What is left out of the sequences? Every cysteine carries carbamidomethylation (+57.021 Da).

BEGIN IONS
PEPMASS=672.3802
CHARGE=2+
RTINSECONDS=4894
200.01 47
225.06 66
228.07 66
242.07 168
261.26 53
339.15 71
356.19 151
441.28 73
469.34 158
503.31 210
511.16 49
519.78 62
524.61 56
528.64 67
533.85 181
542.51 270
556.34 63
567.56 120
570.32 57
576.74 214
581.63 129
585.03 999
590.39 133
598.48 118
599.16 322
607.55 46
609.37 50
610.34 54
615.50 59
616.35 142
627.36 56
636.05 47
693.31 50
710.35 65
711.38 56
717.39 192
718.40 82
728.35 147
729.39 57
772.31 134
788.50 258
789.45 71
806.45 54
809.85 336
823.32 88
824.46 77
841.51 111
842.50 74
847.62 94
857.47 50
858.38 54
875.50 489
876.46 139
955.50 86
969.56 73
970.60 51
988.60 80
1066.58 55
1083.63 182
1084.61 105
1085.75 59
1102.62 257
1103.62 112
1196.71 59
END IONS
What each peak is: y2 +IE 261.26 | y4 +KN 503.31 | y5 +L 616.35 | y6 +T 717.39 | y7 +A 788.50 | y8 +S 875.50 | y9 +L 988.60 | y10 +N 1102.62 | b2 +LQ 242.07 | b3 +N 356.19 | b4 +L 469.34 | b5 +S 556.34 | b6 +A 627.36 | b7 +T 728.35 | b8 +L 841.51 | b9 +K 969.56 | b10 +N 1083.63 | b10^2+ 542.51 | b11 +I 1196.71 | b11^2+ 599.16 | y8-H2O 857.47 | y8-NH3 858.38 | b2-NH3 225.06 | b3-NH3 339.15 | b6-H2O 609.37 | b6-NH3 610.34 | b7-H2O 710.35 | b10-NH3 1066.58 | a4 441.28 | y6 M+1 718.40 | b7 M+1 729.39 | y7 M+1 789.45 | b8 M+1 842.50 | y8 M+1 876.46 | y10 M+1 1103.62
Putative peptide: LQNLSATLKNIE, 99%
Modified residues: none | Chemical formula: C58H102N16O20 | Calculated monoisotopic mass: 1342.7456 Da | Mass error: +0.2 ppm | Matched intensity: 55% | Source protein: ATP synthase subunit d, mitochondrial (atp7, O94390) | Location: 116-127 | Protein's organism: Schizosaccharomyces pombe | Measured neutral mass: 1342.746 Da | Residues the ladder does not order: L1-Q2

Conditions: The sample was prepared from Schizosaccharomyces pombe OY26. Cells lysed in RIPA with protease inhibitors, short in-gel run on 4-12% Bis-Tris gel, reduction/alkylation, in-gel digestion (AspN or GluC, 16 h), C18 StageTip desalting; nanoLC C18 110 min gradient, Orbitrap Elite, top-20 CID in ion trap. Recorded for this sample: strain: oy26; material: whole cell lysate; extract: in-gel digest with GluC. The digest was prepared with Glu-C. Run on LTQ Orbitrap Elite, fragmented with CID. MS2 resolution: low (0.5 m/z tolerance).